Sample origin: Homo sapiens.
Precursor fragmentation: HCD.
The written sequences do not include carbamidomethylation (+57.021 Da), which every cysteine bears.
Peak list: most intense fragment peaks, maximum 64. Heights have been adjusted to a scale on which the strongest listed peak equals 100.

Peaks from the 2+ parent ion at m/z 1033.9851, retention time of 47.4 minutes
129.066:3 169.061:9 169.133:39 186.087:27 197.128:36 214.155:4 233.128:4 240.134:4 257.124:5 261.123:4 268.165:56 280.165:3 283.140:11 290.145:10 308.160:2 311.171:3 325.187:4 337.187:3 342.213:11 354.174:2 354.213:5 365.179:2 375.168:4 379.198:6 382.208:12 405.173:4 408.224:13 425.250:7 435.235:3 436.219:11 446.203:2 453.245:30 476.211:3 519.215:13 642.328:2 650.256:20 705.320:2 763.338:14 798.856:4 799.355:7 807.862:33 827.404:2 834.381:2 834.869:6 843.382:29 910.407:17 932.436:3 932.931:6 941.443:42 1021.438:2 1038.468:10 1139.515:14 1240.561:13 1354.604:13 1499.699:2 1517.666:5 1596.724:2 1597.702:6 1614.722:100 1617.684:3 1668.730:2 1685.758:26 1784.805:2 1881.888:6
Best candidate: GQPVAPYNTTQFLMNDRD, probability 0.99
Precursor error: +1.4 ppm
Matched intensity: 91%
Backbone bonds with an ion: 15 of 17
Source protein: Protein HEXIM2 (HEXIM2, Q96MH2)
Protein positions: 135-152
Neutral mass: 2065.956 Da
Order taken from the database: G1-Q2, R17-D18
Peak labels:
129.066 3 ?
169.061 9 b2-NH3
169.133 39 PV-CO internal
186.087 27 b2
197.128 36 PV internal
214.155 4 ?
233.128 4 PY-CO internal
240.134 4 ?
257.124 5 ?
261.123 4 PY internal
268.165 56 PVA internal
280.165 3 ?
283.140 11 b3
290.145 10 y2
308.160 2 ?
311.171 3 ?
325.187 4 QPV internal
337.187 3 ?
342.213 11 ?
354.174 2 ?
354.213 5 a4
365.179 2 b4-NH3
375.168 4 PYN internal
379.198 6 ?
382.208 12 b4
405.173 4 y3
408.224 13 ?
425.250 7 a5
435.235 3 b5-H2O
436.219 11 b5-NH3
446.203 2 APYN internal
453.245 30 b5
476.211 3 PYNT internal
519.215 13 y4
642.328 2 PVAPYN internal
650.256 20 y5
705.320 2 PYNTTQ internal
763.338 14 y6
798.856 4 y13-H2O(2+)
799.355 7 y13-NH3(2+)
807.862 33 y13(2+)
827.404 2 b8
834.381 2 y14-H2O(2+)
834.869 6 y14-NH3(2+)
843.382 29 y14(2+)
910.407 17 y7
932.436 3 y16-H2O(2+)
932.931 6 y16-NH3(2+)
941.443 42 y16(2+)
1021.438 2 y8-NH3
1038.468 10 y8
1139.515 14 y9
1240.561 13 y10
1354.604 13 y11
1499.699 2 ?
1517.666 5 y12
1596.724 2 y13-H2O
1597.702 6 y13-NH3
1614.722 100 y13
1617.684 3 ?
1668.730 2 y14-NH3
1685.758 26 y14
1784.805 2 ?
1881.888 6 y16